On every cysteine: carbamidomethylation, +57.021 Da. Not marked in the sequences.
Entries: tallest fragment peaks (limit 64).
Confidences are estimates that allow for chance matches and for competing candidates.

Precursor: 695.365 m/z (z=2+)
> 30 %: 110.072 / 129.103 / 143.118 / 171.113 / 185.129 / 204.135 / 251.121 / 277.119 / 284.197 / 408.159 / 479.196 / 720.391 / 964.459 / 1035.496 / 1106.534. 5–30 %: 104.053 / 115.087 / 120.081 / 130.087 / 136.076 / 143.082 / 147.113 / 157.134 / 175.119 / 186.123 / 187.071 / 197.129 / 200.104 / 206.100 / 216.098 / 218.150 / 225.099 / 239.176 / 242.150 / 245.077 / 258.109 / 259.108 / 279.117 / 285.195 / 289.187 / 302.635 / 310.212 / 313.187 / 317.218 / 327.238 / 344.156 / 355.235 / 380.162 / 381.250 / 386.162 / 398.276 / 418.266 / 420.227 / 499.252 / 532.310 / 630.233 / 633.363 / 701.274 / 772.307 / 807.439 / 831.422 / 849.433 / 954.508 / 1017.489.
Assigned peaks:
mz,ion
147.113,y1
204.135,y2
317.218,y3
418.266,y4
532.310,y5
633.363,y6
720.391,y7
849.433,y8
964.459,y9
1035.496,y10
1106.534,y11
171.113,b2
284.197,b3
355.235,b4
129.103,y1-H2O
130.087,y1-NH3
186.123,y2-H2O
831.422,y8-H2O
1017.489,y10-H2O
143.118,a2
327.238,a4
115.087,internal-AA-CO
143.082,internal-AA
157.134,internal-LA-CO
185.129,internal-LA
187.071,internal-AD
216.098,internal-TN
245.077,internal-DE
258.109,internal-AAD
Potential peptides: {"GLLAADESTNTIGK": "99%"}
Modified residues: none | Theoretical neutral mass: 1388.7147 Da | Bonds covered: 12 of 13 | Observed mass: 1388.715 Da

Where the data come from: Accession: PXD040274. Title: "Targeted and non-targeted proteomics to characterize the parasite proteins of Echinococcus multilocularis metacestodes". The sample under study is from Echinococcus multilocularis. Sample details: material: metacestode vesicle tissue; method: nanoLC C18, Q Exactive, data-dependent label-free. The protease here was trypsin. Which fragmentation method? HCD.